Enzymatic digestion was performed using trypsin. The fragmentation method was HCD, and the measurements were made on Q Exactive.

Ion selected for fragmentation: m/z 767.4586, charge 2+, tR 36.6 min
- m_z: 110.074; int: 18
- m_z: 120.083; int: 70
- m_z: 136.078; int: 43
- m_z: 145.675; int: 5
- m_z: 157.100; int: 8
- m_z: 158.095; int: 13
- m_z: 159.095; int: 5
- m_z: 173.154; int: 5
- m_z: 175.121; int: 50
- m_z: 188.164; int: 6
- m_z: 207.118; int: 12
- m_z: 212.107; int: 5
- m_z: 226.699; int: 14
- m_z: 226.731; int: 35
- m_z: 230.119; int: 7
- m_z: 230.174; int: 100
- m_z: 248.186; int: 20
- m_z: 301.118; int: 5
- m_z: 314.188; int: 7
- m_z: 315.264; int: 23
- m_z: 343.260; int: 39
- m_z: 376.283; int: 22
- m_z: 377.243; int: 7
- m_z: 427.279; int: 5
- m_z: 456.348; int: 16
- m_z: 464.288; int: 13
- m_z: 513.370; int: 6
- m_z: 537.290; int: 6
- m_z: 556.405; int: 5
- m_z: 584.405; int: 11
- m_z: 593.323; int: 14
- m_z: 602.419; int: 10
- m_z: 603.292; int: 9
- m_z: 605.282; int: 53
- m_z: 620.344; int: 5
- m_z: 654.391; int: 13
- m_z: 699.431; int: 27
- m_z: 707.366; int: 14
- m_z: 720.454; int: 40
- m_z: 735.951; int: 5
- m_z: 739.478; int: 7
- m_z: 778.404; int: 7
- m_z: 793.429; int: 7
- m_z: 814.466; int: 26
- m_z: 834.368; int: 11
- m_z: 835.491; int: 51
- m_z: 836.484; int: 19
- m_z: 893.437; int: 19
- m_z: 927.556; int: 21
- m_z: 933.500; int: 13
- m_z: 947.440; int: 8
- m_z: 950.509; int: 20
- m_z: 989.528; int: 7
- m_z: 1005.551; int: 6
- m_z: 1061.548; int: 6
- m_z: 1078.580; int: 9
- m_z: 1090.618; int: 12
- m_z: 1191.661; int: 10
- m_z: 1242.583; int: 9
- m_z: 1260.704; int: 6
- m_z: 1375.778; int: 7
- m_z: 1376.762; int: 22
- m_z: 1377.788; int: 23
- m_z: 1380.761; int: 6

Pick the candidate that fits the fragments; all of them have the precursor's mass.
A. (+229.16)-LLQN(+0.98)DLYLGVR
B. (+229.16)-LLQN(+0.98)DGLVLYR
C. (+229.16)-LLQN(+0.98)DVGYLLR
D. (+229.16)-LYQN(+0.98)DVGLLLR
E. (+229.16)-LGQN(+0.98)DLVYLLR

A. Tally of matched b and y ions: 14 for A, 11 for B, 11 for C, 3 for D and 3 for E.

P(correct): 0.99
Peak identities:
- 136.08: Y immonium
- 157.10: int GV
- 158.10: y1-NH3
- 175.12: y1
- 230.17: intact tag
- 314.19: y3-NH3
- 315.26: a1
- 343.26: b1
- 427.28: y4-NH3
- 456.35: b2
- 556.41: a3
- 584.41: b3
- 699.43: b4
- 720.45: y6
- 814.47: b5
- 835.49: y7
- 836.48: y7 isotope
- 927.56: b6
- 933.50: y8-NH3
- 950.51: y8
- 1061.55: y9-NH3
- 1078.58: y9
- 1090.62: b7
- 1191.66: y10
- 1260.70: b9